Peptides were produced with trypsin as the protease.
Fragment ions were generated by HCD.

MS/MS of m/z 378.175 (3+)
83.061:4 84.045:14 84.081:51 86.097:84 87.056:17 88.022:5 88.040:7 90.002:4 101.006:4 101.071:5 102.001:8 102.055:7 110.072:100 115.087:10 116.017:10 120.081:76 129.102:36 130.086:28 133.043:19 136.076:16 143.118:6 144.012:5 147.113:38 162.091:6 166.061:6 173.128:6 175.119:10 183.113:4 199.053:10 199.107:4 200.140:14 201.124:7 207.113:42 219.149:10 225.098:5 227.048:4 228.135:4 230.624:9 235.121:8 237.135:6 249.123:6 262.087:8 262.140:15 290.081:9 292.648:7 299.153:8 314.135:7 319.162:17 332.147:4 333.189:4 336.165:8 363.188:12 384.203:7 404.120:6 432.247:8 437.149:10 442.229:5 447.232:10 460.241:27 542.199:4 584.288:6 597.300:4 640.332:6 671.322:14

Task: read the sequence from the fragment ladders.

Precursor m/z 378.175 at 3+ works out to 1131.503 Da neutral mass.

The y ions, taken from the C-terminus, build up from water plus a proton (19.018):
y1 147.113: +128.095 = K
y2 262.140: +115.027 = D
y3 363.188: +101.048 = T
y4 460.241: +97.053 = P
y5 597.300: +137.059 = H
Interval from the last y ion to the full peptide (MH+): 535.21 = a gap (residues unknown)

b series, N-terminal end first, starting from the mass of a proton (1.007):
b2 290.081: +289.074 = a gap that fits C(+57.02) + E (order open)
b3 437.149: +147.068 = F

Given the precursor mass, the b ion at 437.149 and the y ion at 597.300 break bonds that are 99.07 apart: V

Partial sequence: (289.074 Da)FVHPTDK.

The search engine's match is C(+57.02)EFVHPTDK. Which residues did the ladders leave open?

Gap 289.074 -> C(+57.02)E (289.073)
Peptide mass: 1131.502 Da (calculated).

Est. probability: 0.99
Fragment matches: immonium E-H2O (84.045), immonium K-NH3 (84.081), immonium D (88.040), immonium E (102.055), immonium H (110.072), immonium F (120.081), y1-H2O (129.102), y1-NH3 (130.086), a1 (133.043), y1 (147.113), y4++ (230.624), a2 (262.087), y2 (262.140), b2 (290.081), y5++ (299.153), internal PTD (314.135), internal HPT (336.165), y3 (363.188), internal FVH (384.203), b3 (437.149), y4-H2O (442.229), y4 (460.241), y5 (597.300)
Probably mixed in: SFNLSHNASR (3+), giving y1 (175.119), y3 (333.189), y4 (447.232), y5 (584.288), y6 (671.322)